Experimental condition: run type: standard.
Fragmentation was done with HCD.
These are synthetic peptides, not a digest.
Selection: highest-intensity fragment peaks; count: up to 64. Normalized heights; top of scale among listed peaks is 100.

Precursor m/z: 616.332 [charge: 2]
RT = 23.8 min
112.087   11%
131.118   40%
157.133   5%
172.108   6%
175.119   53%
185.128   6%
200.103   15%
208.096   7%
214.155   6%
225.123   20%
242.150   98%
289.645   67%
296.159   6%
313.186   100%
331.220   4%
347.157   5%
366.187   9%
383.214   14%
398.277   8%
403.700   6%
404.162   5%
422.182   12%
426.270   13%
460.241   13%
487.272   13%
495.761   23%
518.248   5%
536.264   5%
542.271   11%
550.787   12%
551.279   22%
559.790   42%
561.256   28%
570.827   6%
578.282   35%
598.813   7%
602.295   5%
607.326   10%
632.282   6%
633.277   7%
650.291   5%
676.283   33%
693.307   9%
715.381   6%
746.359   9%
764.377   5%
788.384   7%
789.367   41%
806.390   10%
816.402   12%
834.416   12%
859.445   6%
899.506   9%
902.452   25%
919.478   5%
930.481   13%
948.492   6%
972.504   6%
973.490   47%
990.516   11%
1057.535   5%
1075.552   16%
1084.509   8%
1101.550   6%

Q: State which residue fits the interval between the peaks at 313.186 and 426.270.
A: Gap 113.084: leucine or isoleucine (L/I), residue mass 113.084.

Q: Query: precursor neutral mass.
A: First m/z − 1.00728, then × 2: 1230.649 Da.

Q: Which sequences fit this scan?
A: IQAIIDSC(cam)RR 0.99

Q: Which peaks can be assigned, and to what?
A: 175.119 y1 | 331.220 y2 | 578.282 y4 | 693.307 y5 | 347.157 y5^2 | 806.390 y6 | 403.700 y6^2 | 919.478 y7 | 460.241 y7^2 | 990.516 y8 | 495.761 y8^2 | 559.790 y9^2 | 242.150 b2 | 313.186 b3 | 426.270 b4 | 1057.535 b9 | 561.256 y4-NH3 | 676.283 y5-NH3 | 788.384 y6-H2O | 789.367 y6-NH3 | 902.452 y7-NH3 | 972.504 y8-H2O | 973.490 y8-NH3 | 1101.550 y9-NH3 | 550.787 y9-H2O^2 | 551.279 y9-NH3^2 | 225.123 b2-NH3 | 296.159 b3-NH3 | 214.155 a2 | 398.277 a4 | 607.326 p-H2O^2 | 157.133 int(AI-CO) | 172.108 int(QA-CO) | 185.128 int(AI) | 200.103 int(QA) | 112.087 immonium R-NH3

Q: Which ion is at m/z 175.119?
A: The peak at m/z 175.119 is the ion y1, which here means the last residue (R), charge 1+.